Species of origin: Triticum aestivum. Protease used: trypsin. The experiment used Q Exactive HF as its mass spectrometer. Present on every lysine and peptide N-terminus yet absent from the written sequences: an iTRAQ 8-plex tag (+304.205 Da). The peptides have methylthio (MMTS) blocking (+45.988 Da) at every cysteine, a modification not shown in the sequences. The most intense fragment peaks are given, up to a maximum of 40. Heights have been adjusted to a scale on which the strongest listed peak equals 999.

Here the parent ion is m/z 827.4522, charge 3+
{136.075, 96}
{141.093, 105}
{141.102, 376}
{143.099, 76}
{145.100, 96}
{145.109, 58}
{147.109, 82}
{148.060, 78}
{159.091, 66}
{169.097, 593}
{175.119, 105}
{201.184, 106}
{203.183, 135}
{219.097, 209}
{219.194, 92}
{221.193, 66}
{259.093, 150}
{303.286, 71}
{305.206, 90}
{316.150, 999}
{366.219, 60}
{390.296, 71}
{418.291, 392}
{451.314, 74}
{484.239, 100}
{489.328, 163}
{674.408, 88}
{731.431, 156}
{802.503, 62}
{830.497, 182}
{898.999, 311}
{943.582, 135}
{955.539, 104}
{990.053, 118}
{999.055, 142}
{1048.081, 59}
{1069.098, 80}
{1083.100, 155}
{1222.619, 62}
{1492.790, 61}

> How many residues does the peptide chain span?
The peptide has 21 residues.

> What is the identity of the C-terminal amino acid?
Glutamate, E.

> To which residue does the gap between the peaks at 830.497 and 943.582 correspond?
The difference is 113.085, which corresponds to leucine or isoleucine (L/I), residue mass 113.084.

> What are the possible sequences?
LAGQGVLPVWRAEDLSPAPAE
ID confidence: firm

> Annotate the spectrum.
int(PA-CO) 141.102, y1 148.060, immonium W 159.091, int(PA) 169.097, y2 219.097, y3 316.150, a1 390.296, b1 418.291, y5 484.239, b2 489.328, b4 674.408, b5 731.431, a6 802.503, b6 830.497, b14++ 898.999, b7 943.582, b15++ 955.539, b16-H2O++ 990.053, b16++ 999.055, b18++ 1083.100